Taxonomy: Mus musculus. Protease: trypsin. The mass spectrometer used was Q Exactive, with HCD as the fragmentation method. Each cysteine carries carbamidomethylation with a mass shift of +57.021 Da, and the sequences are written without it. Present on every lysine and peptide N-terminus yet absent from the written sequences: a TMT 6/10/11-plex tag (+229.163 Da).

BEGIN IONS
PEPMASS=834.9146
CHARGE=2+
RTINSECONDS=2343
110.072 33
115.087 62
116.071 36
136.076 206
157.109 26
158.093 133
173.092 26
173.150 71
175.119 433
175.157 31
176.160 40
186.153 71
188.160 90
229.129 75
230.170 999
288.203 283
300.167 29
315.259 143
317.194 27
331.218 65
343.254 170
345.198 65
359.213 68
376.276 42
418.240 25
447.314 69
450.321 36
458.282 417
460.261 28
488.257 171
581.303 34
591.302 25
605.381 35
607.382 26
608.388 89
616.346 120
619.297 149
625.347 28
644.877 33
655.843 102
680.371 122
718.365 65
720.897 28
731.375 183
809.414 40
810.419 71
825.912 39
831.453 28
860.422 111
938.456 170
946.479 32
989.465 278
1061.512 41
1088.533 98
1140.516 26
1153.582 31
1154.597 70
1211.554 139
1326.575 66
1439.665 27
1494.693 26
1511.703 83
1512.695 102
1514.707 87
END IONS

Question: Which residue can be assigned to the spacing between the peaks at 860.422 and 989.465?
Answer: A difference of 129.043 is observed; it matches glutamate (E), residue mass 129.043.

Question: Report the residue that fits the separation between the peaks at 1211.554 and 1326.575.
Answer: The distance between the peaks is 115.021, which fits the residue mass of aspartate (D), 115.027.

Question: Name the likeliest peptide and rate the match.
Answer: LDASDEEVYTAAR (confidence 0.90)

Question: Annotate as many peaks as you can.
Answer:
y1: 175.119
y3: 317.194
y4: 418.240
y5: 581.303
y6: 680.371
y7: 809.414
y8: 938.456
y10: 1140.516
y11: 1211.554
y12: 1326.575
b1: 343.254
b2: 458.282
b4: 616.346
b5: 731.375
b6: 860.422
b7: 989.465
b8: 1088.533
y1-18: 157.109
y1-17: 158.093
y2-17: 229.129
y3-17: 300.167
a1: 315.259
p-18^2: 825.912
internal TA: 173.092
imm. Y: 136.076
whole tag: 230.170

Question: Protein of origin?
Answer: Mitochondrial potassium channel ATP-binding subunit (Abcb8, Q9CXJ4), residues 556 to 568.